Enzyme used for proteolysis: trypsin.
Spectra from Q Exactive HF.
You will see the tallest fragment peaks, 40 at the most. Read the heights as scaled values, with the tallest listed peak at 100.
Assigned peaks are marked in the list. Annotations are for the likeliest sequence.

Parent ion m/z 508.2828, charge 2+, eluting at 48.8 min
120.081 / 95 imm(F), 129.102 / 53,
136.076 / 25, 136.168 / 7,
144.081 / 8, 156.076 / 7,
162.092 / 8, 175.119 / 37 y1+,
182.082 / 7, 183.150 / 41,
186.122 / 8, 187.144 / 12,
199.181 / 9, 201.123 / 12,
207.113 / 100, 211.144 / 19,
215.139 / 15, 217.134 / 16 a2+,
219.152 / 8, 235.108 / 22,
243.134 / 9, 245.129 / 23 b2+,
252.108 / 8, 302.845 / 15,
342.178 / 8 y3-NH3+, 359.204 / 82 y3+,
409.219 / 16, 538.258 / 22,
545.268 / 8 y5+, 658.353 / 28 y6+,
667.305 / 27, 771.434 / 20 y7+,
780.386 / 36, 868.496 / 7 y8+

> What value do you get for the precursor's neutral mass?
The neutral mass is 1014.551 Da, from (m/z − 1.00728) × 2.

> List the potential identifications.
{"FPIIADPSR": "high"}

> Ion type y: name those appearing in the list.
y1, y3, y5, y6, y7 and y8.

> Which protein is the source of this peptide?
Peroxiredoxin 1 (Aud_007501, A0A8E0V2G9, Aspergillus udagawae), residues 100 to 108 (other genes whose proteins hold it: 4).

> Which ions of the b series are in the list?
b2.